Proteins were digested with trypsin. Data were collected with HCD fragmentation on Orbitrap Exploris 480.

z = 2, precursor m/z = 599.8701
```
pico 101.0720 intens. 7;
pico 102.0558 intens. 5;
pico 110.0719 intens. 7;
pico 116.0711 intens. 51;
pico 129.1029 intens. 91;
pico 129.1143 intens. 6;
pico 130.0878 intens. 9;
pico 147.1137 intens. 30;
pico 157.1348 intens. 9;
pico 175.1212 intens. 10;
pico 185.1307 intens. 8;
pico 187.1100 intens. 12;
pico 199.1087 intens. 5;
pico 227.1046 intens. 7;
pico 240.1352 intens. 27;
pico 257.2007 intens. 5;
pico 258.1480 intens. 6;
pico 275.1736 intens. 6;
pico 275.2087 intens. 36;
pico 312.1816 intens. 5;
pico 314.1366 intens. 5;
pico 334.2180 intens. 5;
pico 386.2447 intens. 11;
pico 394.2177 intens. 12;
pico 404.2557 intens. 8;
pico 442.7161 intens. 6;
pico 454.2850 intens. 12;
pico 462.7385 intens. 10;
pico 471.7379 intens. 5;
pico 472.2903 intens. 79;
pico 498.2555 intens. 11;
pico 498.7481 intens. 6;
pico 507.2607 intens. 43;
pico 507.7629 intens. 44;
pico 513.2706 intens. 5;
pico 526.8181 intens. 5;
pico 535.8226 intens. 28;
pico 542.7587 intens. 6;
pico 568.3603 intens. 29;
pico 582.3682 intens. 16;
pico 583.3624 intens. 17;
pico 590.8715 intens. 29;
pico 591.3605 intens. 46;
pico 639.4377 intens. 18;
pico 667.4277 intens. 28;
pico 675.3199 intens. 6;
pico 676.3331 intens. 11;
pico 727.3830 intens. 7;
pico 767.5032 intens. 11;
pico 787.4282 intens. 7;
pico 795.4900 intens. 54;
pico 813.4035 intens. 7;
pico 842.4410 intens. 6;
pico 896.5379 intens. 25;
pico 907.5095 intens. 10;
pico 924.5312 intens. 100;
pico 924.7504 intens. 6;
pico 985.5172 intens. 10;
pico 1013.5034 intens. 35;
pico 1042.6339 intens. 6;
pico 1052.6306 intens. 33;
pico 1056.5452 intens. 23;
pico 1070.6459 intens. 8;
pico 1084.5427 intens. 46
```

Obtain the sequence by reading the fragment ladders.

Precursor (2+) at m/z 599.8701: neutral mass 1197.726 Da.

The y ladder begins at 19.018 (water plus a proton) and is read from the C-terminus:
y1 147.1137: +128.0959 = K
y2 275.2087: +128.0950 = K
y3 404.2557: +129.0470 = E
y(n) 1042.6339: +638.3782 = residues not identified by this step
Last y ion to MH+: 156.10 = R

b ions: N-terminus first, starting mass one proton (1.007):
b(n) 568.3603: +567.3530 = residues not identified by this step
b(n) 667.4277: +99.0674 = V
b(n) 795.4900: +128.0623 = Q
b(n) 924.5312: +129.0412 = E
b(n) 1052.6306: +128.0994 = K
Whole peptide (MH+, less water) minus the last b ion: 128.09 = K

Joining the ladders at b 568.3603 and y 1042.6339: 411.25 = residues not identified by this step

Partial sequence: R{411.25}VQEKK.

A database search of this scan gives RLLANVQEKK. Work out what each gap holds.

411.25: LLAN, 411.248 by calculation
Peptide mass: 1197.719 Da (calculated).

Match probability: 99%
Peak identities: [(147.1137, "y1"), (275.2087, "y2"), (404.2557, "y3"), (1042.6339, "y9"), (568.3603, "b5"), (667.4277, "b6"), (334.2180, "b6^2"), (795.4900, "b7"), (924.5312, "b8"), (1052.6306, "b9"), (526.8181, "b9^2"), (129.1029, "y1-H2O"), (130.0878, "y1-NH3"), (257.2007, "y2-H2O"), (386.2447, "y3-H2O"), (907.5095, "b8-NH3"), (129.1143, "a1"), (639.4377, "a6"), (896.5379, "a8"), (590.8715, "precursor-H2O^2"), (591.3605, "precursor-NH3^2"), (101.0720, "Imm-Q"), (102.0558, "Imm-E")]
Another precursor seems to contribute: TGQAPRETTAAP/2 at m/z 600.31, with y1 116.0711, y2 187.1100, y3 258.1480, y8 842.4410, b10 1013.5034, b11 1084.5427